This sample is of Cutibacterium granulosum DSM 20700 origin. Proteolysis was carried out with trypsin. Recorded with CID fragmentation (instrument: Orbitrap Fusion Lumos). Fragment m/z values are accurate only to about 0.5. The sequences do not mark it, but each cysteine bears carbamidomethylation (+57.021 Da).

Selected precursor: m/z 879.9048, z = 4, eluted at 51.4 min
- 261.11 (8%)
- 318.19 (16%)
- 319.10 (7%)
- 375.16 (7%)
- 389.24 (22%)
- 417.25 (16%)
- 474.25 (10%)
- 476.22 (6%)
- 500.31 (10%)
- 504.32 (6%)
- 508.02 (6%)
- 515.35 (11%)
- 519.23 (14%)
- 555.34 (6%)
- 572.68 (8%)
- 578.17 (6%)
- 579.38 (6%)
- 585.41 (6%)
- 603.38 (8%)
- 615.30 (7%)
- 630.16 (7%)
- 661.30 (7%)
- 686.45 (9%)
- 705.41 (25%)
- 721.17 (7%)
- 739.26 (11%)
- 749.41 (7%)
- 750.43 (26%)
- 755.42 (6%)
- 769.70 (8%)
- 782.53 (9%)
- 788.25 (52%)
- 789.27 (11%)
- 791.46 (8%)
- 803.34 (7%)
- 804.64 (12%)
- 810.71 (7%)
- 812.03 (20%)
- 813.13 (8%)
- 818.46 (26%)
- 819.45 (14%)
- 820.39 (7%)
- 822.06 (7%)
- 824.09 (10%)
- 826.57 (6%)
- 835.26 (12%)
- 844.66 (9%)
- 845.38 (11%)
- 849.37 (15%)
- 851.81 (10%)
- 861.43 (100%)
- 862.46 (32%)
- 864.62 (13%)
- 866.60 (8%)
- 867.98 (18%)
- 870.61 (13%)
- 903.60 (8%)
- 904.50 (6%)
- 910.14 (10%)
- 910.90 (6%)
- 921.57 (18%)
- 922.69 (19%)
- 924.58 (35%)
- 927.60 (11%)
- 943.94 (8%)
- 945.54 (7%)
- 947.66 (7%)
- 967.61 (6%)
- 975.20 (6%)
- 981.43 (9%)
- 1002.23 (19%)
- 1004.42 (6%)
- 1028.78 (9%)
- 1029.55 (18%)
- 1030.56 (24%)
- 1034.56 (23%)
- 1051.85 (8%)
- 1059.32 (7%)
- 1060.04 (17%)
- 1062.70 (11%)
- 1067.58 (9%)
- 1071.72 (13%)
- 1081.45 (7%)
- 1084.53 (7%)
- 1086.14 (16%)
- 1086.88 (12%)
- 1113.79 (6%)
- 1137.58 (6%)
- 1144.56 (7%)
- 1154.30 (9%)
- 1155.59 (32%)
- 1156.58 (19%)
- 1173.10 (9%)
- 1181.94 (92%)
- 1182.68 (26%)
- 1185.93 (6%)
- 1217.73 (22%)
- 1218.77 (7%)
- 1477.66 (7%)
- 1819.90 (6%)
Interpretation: IFGVCTNEYAPFDGTVVHVEHGCGGHSDVVEK (confidence 99%)
Molecular formula: C153H226N42O50S2
Calculated mass: 3515.5874 Da
Mass error: +0.8 ppm
Matched intensity: 32%
Backbone bonds with an ion: 14 of 31
Precursor neutral mass: 3515.590 Da
Fragment annotation:
y3 375.16
y4 474.25
y8 870.61
y9 927.60
y11 1144.56
y14++ 755.42
y15++ 824.09
y19++ 1002.23
y22++ 1181.94
y22+++ 788.25
y23+++ 812.03
y28+++ 1034.56
b2 261.11
b3 318.19
b4 417.25
b8 921.57
b9 1084.53
b10 1155.59
b18++ 1004.42
b10-H2O 1137.58
a4 389.24
b9-NH3 or y29+++ 1067.58
b10 isotope 1156.58